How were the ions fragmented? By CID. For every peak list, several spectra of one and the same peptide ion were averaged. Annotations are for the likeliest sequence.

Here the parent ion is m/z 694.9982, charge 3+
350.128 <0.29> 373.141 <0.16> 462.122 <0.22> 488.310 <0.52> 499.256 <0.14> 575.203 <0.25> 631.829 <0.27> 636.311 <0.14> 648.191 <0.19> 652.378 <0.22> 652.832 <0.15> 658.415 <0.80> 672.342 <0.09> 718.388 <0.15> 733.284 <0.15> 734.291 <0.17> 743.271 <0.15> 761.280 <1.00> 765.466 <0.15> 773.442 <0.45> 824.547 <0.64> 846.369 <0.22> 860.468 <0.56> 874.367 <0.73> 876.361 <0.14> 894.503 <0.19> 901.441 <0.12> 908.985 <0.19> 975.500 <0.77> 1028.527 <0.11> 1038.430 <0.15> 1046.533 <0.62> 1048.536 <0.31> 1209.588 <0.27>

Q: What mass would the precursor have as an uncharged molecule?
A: (m/z − 1.00728) × 3 = 2081.973 Da.

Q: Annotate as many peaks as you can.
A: 488.31 [y4], 658.42 [y6], 773.44 [y7], 860.47 [y8], 975.50 [y9], 1046.53 [y10], 1209.59 [y11], 575.20 [b5], 761.28 [b6], 874.37 [b7], 1028.53 [y10-H2O], 652.83 [y12-H2O²⁺], 743.27 [b6-H2O], 733.28 [a6], 846.37 [a7], 350.13 [internal YAD], 373.14 [internal GEW], 462.12 [internal C[Carbamidomethyl]DGE]

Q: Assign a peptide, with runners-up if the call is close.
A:
* IC[Carbamidomethyl]DGEWLYADSDGILISR (99%)